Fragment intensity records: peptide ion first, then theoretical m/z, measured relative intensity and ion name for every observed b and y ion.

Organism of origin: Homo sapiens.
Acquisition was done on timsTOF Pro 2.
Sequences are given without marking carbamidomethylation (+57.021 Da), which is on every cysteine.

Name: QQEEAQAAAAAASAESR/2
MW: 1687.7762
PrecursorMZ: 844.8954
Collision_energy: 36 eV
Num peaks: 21
257.124 63 b_2
391.194 36 y_3
515.210 75 b_4
549.263 51 y_5
586.247 65 b_5
620.300 53 y_6
691.337 50 y_7
714.305 51 b_6
762.374 51 y_8
785.342 62 b_7
833.411 42 y_9
856.380 40 b_8
904.448 100 y_10
927.417 85 b_9
975.485 50 y_11
998.454 74 b_10
1069.491 41 b_11
1103.544 55 y_12
1174.581 48 y_13
1298.597 28 b_14
1432.666 23 y_15

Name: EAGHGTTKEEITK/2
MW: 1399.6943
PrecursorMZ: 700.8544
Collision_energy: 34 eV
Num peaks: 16
361.245 86 y_3
395.167 100 b_4
452.189 68 b_5
490.287 92 y_4
553.237 49 b_6
619.330 82 y_5
654.284 59 b_7
747.425 30 y_6
782.379 32 b_8
848.472 30 y_7
911.422 45 b_9
949.520 99 y_8
1006.542 52 y_9
1040.464 51 b_10
1153.548 100 b_11
1254.596 37 b_12

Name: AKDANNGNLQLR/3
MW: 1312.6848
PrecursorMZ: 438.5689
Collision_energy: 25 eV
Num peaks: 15
200.139 12 b_2
288.203 12 y_2
386.203 4 b_4
393.180 8 b_8++
416.262 66 y_3
500.246 21 b_5
500.270 9 y_9++
529.346 100 y_4
614.289 12 b_6
643.389 26 y_5
671.311 10 b_7
700.410 9 y_6
785.354 14 b_8
814.453 10 y_7
898.438 10 b_9

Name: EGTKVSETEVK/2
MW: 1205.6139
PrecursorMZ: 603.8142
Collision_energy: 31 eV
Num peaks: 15
246.181 35 y_2
375.224 23 y_3
416.214 25 b_4
476.271 36 y_4
515.282 28 b_5
602.314 14 b_6
605.314 61 y_5
692.346 100 y_6
731.357 12 b_7
791.415 93 y_7
832.405 27 b_8
919.509 15 y_8
961.447 7 b_9
1060.516 45 b_10
1077.579 19 y_10

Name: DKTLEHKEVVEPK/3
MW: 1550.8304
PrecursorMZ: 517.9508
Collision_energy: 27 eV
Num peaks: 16
244.166 75 y_2
345.177 41 b_3
373.208 18 y_3
426.732 100 b_7++
483.274 61 y_8++
547.796 36 y_9++
571.345 35 y_5
587.304 51 b_5
590.322 79 b_10++
604.338 73 y_10++
654.843 29 b_11++
654.862 64 y_11++
700.388 30 y_6
724.362 15 b_6
828.483 46 y_7
1094.584 29 y_9

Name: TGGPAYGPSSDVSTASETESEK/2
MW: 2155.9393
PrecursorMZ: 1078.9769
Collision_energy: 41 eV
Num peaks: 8
313.151 34 b_4
547.251 37 b_6
604.273 34 b_7
701.325 14 b_8
809.352 48 y_7
1089.485 31 b_12
1277.564 14 b_14
1610.703 100 y_16

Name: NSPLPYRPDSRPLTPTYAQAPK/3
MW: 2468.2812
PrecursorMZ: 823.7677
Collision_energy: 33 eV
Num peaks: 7
244.166 75 y_2
315.203 39 y_3
715.394 45 y_13++
1014.021 73 b_18++
1040.516 100 b_9
1078.050 84 b_19++
1186.647 73 y_11

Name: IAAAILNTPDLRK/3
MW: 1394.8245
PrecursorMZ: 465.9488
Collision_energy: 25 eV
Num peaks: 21
256.166 18 b_3
314.692 20 y_5++
327.203 38 b_4
365.216 26 y_6++
416.298 27 y_3
422.238 14 y_7++
440.287 37 b_5
478.780 15 y_8++
531.325 14 y_4
535.322 34 y_9++
553.371 6 b_6
570.840 14 y_10++
606.359 48 y_11++
625.367 14 b_12++
628.378 100 y_5
641.878 75 y_12++
667.414 13 b_7
729.425 33 y_6
843.468 96 y_7
956.552 36 y_8
1069.636 19 y_9

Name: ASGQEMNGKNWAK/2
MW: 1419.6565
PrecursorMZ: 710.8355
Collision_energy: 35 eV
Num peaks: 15
218.150 59 y_2
344.156 55 b_4
473.199 47 b_5
518.272 37 y_4
604.240 39 b_6
646.367 57 y_5
703.389 72 y_6
817.432 100 y_7
903.399 55 b_9
948.472 64 y_8
1017.442 12 b_10
1077.515 36 y_9
1203.521 44 b_11
1262.595 12 y_11
1274.558 50 b_12

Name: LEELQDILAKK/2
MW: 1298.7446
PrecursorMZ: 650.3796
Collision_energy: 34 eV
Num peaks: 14
243.134 58 b_2
346.245 54 y_3
372.177 87 b_3
459.329 70 y_4
485.261 54 b_4
572.413 71 y_5
687.440 71 y_6
728.346 73 b_6
815.499 100 y_7
928.583 90 y_8
954.514 53 b_8
1057.625 49 y_9
1153.646 32 b_10
1186.668 47 y_10

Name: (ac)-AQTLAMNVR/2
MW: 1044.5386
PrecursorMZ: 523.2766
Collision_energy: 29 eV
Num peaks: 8
343.161 35 b_3
456.245 22 b_4
519.271 22 y_4
590.308 68 y_5
658.323 6 b_6
703.392 100 y_6
804.440 18 y_7
932.498 7 y_8

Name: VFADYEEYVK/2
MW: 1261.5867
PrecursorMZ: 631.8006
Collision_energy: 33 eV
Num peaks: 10
247.144 14 b_2
318.181 14 b_3
538.287 21 y_4
596.271 18 b_5
667.330 20 y_5
830.393 8 y_6
945.420 18 y_7
1016.457 100 y_8
1017.420 18 b_8
1163.526 14 y_9

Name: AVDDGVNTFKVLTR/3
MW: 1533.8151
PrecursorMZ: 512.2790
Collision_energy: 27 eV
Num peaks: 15
389.251 12 y_3
488.319 4 y_4
489.790 12 y_8++
539.324 14 y_9++
557.257 14 b_6
567.835 10 y_10++
616.414 15 y_5
625.349 20 y_11++
671.299 5 b_7
682.862 100 y_12++
732.396 10 y_13++
763.482 2 y_6
864.530 4 y_7
978.573 28 y_8
1077.641 7 y_9